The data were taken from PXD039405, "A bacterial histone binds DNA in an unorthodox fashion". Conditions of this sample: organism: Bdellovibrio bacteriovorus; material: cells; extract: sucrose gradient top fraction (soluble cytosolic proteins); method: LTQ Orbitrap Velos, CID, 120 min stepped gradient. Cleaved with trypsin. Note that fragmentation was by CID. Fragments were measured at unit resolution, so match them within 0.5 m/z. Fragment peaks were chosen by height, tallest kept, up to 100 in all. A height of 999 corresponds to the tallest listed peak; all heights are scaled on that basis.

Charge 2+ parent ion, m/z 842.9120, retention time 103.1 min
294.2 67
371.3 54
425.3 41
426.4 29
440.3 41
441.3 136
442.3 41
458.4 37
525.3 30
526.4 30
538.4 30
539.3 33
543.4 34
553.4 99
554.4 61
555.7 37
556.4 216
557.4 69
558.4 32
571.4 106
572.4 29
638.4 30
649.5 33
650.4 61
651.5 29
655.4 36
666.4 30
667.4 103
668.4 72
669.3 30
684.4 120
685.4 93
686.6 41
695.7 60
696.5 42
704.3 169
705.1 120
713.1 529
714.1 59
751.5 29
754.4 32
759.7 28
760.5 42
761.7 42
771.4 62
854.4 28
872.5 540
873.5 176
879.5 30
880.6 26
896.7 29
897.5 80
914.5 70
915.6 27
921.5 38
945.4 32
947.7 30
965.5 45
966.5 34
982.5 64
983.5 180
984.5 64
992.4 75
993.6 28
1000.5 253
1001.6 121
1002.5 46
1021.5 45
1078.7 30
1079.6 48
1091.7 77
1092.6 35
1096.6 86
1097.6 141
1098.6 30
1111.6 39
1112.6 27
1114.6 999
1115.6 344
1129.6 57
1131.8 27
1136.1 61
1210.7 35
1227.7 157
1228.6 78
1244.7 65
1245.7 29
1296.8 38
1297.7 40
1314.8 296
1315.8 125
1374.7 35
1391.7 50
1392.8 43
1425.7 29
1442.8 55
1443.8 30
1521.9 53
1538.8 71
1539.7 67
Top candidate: LEQSLNQTSQDFFK, probability 0.99
Elemental formula: C74H113N19O26; Calculated monoisotopic mass: 1683.8104 Da; Mass error: -0.6 ppm; Intensity explained: 76%; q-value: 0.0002; Protein: Histidine--tRNA ligase (hisS, P60913); Species: Bdellovibrio bacteriovorus; Precursor neutral mass: 1683.809 Da; Stretches of unproven order: L1-E2
Fragment assignments:
- 1114.6: y9
- 872.5: y7
- 713.1: y12-H2O++
- 1115.6: y9 M+1
- 1314.8: y11
- 1000.5: y8
- 556.4: y4
- 983.5: b9-H2O or y8-NH3
- 873.5: y7 M+1
- 1227.7: y10
- 1097.6: y9-NH3
- 441.3: y3
- 1315.8: y11 M+1
- 1001.6: b9
- 684.4: y5
- 571.4: b5
- 667.4: b6-H2O
- 553.4: b5-H2O
- 685.4: b6
- 1096.6: y9-H2O
- 897.5: b8-NH3
- 1228.6: y10 M+1
- 1538.8: b13
- 914.5: b8
- 557.4: y4 M+1
- 1539.7: b13 M+1
- 294.2: y2
- 1244.7: b11
- 982.5: y8-H2O
- 771.4: y6
- 1129.6: b10
- 1442.8: y12
- 371.3: b3
- 1391.7: b12
- 1002.5: b9 M+1
- 1392.8: b12 M+1
- 442.3: y3 M+1
- 440.3: b4-H2O
- 1297.7: y11-NH3
- 1111.6: b10-H2O
- 1296.8: y11-H2O
- 458.4: b4
- 1374.7: b12-NH3
- 1210.7: y10-NH3
- 543.4: a5
- 539.3: y4-NH3
- 754.4: y6-NH3
- 1443.8: y12 M+1
- 666.4: y5-H2O
- 1098.6: y9-NH3 M+1
- 1425.7: y12-NH3
- 1245.7: b11 M+1
- 572.4: b5 M+1
- 854.4: y7-H2O
- 915.6: b8 M+1